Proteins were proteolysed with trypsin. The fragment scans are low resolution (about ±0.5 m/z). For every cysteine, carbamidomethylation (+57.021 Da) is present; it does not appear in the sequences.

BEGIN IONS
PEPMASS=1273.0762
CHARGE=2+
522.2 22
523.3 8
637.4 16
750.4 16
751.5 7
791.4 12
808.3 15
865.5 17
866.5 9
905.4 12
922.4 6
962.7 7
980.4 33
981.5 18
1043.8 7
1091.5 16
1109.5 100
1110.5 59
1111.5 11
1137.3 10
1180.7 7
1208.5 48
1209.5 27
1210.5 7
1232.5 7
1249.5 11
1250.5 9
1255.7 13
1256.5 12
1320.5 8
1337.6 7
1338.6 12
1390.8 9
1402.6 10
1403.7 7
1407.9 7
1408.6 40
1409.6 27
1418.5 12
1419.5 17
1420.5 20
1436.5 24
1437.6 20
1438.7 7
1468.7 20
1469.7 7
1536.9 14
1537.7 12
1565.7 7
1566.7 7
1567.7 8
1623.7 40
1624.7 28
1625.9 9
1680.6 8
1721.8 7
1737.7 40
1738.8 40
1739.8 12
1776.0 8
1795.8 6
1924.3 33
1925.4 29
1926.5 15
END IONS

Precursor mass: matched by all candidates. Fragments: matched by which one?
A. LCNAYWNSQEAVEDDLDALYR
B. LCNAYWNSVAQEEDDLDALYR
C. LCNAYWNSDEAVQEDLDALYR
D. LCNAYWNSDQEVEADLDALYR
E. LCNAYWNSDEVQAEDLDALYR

The answer is A, LCNAYWNSQEAVEDDLDALYR. Per candidate, the matched b and y ions number 22 for A, 19 for B, 14 for C, 14 for D and 14 for E.

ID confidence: good
Peak labels:
522.2 → y(4)
637.4 → y(5)
750.4 → y(6)
865.5 → y(7)
980.4 → y(8)
1109.5 → y(9)
1208.5 → y(10)
1408.6 → y(12)
1536.9 → y(13)
1623.7 → y(14)
1737.7 → y(15)
962.7 → y(16)++
808.3 → b(6)
922.4 → b(7)
1137.3 → b(9)
1337.6 → b(11)
1436.5 → b(12)
1565.7 → b(13)
1680.6 → b(14)
1795.8 → b(15)
1091.5 → y(9)-H2O
791.4 → b(6)-NH3
905.4 → b(7)-NH3
1249.5 → b(10)-NH3
1320.5 → b(11)-NH3
1418.5 → b(12)-H2O
1419.5 → b(12)-NH3
523.3 → y(4) isotope
751.5 → y(6) isotope
866.5 → y(7) isotope
981.5 → y(8) isotope
1110.5 → y(9) isotope
1209.5 → y(10) isotope
1250.5 → b(10)-NH3 isotope
1409.6 → y(12) isotope
1437.6 → b(12) isotope
1537.7 → y(13) isotope
1566.7 → b(13) isotope
1624.7 → y(14) isotope
1738.8 → y(15) isotope